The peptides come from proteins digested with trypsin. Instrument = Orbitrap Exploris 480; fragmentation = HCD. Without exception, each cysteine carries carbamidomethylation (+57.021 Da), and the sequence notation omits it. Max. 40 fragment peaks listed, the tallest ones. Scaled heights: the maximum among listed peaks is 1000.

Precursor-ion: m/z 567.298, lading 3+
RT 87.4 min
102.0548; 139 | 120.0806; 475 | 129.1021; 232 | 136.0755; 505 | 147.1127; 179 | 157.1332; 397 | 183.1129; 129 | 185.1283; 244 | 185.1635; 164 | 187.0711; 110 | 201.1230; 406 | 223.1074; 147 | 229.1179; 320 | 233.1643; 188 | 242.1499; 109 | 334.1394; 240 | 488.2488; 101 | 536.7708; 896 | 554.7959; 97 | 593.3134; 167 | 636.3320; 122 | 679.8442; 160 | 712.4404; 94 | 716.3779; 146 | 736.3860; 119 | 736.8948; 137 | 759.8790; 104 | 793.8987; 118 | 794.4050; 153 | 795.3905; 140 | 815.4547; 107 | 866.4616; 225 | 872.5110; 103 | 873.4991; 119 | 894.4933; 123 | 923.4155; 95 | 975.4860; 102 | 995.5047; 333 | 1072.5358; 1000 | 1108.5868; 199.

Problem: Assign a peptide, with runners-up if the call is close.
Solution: LDLSYLESDEFLKK, probability 0.99

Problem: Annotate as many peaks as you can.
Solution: imm. E = 102.0548, imm. F = 120.0806, y1-H2O = 129.1021, imm. Y = 136.0755, y1 = 147.1127, a2 = 201.1230, b2 = 229.1179, y9²⁺ = 554.7959, y10²⁺ = 636.3320, y11²⁺ = 679.8442, y12²⁺ = 736.3860, y13²⁺ = 793.8987, y13²⁺ isotope = 794.4050, y7 = 866.4616, y8 = 995.5047, y9 = 1108.5868
Likely interfering peptide: IAGEFLPCVFHVSAR/3 at m/z 568.29, with b2 = 185.1283, b3 = 242.1499, y6 = 716.3779, y7 = 815.4547, y8 = 975.4860, y9 = 1072.5358